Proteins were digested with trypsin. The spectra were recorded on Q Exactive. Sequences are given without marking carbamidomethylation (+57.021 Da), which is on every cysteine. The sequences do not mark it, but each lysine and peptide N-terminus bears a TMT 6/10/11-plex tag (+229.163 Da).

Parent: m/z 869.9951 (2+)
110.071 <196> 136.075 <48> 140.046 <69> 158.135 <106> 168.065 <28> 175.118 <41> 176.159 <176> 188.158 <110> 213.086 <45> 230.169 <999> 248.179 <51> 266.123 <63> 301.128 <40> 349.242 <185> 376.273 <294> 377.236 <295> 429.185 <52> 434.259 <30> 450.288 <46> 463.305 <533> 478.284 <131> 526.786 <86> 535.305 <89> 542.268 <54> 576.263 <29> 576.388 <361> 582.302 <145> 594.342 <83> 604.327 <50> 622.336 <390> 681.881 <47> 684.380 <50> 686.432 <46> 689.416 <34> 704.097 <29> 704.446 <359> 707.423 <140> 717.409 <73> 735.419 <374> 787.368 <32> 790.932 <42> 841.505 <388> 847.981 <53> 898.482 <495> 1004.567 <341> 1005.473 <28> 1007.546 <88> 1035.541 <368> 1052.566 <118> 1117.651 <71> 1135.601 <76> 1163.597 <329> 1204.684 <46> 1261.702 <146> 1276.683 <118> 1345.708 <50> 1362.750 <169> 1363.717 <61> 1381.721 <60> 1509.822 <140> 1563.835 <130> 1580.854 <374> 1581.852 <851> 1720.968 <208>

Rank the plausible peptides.
FTGSIYHQISK [high]

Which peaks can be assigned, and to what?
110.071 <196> [immonium H] 136.075 <48> [immonium Y] 140.046 <69> [none] 158.135 <106> [none] 168.065 <28> [none] 175.118 <41> [none] 176.159 <176> [none] 188.158 <110> [none] 213.086 <45> [none] 230.169 <999> [tag ion] 248.179 <51> [none] 266.123 <63> [int. HQ] 301.128 <40> [int. YH] 349.242 <185> [a1] 376.273 <294> [y1] 377.236 <295> [b1] 429.185 <52> [int. YHQ] 434.259 <30> [none] 450.288 <46> [a2] 463.305 <533> [y2] 478.284 <131> [b2] 526.786 <86> [none] 535.305 <89> [b3] 542.268 <54> [int. IYHQ] 576.263 <29> [none] 576.388 <361> [y3] 582.302 <145> [b8^2] 594.342 <83> [a4] 604.327 <50> [b4-H2O] 622.336 <390> [b4] 681.881 <47> [y10^2] 684.380 <50> [none] 686.432 <46> [y4-H2O] 689.416 <34> [none] 704.097 <29> [none] 704.446 <359> [y4] 707.423 <140> [a5] 717.409 <73> [b5-H2O] 735.419 <374> [b5] 787.368 <32> [none] 790.932 <42> [none] 841.505 <388> [y5] 847.981 <53> [none] 898.482 <495> [b6] 1004.567 <341> [y6] 1005.473 <28> [none] 1007.546 <88> [a7] 1035.541 <368> [b7] 1052.566 <118> [none] 1117.651 <71> [y7] 1135.601 <76> [a8] 1163.597 <329> [b8] 1204.684 <46> [y8] 1261.702 <146> [y9] 1276.683 <118> [b9] 1345.708 <50> [b10-H2O] 1362.750 <169> [y10] 1363.717 <61> [b10] 1381.721 <60> [none] 1509.822 <140> [none] 1563.835 <130> [none] 1580.854 <374> [none] 1581.852 <851> [none] 1720.968 <208> [none]

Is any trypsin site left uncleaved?
Missed sites: 0.

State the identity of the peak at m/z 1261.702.
What appears at m/z 1261.702 is y9, namely the last 9 residues (GSIYHQISK), charge 1+.